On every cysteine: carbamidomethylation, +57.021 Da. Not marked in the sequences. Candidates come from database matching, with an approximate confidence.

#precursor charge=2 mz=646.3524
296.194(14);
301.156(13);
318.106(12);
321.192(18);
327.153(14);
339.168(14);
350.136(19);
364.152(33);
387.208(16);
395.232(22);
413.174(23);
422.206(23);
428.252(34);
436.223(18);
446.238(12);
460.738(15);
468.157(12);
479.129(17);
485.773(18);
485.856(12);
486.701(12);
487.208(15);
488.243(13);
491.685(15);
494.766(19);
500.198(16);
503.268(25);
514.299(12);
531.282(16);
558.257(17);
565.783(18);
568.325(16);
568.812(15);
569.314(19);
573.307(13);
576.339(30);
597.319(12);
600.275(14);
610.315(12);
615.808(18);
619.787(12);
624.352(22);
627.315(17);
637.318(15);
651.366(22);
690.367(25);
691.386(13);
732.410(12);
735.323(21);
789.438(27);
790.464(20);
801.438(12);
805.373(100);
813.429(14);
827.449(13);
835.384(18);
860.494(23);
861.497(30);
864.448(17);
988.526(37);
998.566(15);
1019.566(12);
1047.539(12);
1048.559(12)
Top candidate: VGFQAVNLTNTK 90%
Modified residues: none; Calculated monoisotopic mass: 1290.6932 Da; Matched intensity: 19%; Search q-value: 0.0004; Organism: Caulobacter vibrioides; Precursor neutral mass: 1290.690 Da; Order taken from the database: V1-F3, L8-K12
Fragment assignments: y7(2+) = 395.232, y9-H2O(2+) = 485.773, y9(2+) = 494.766, b5 = 503.268, y5 = 576.339, y6 = 690.367, y7 = 789.438, y8 = 860.494, y9 = 988.526

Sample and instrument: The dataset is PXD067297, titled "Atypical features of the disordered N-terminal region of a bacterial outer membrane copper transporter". Taxonomy: Caulobacter vibrioides NA1000. Experimental condition: strain: NA1000; medium: PYE. Cleavage enzyme: trypsin. The data come from timsTOF Pro.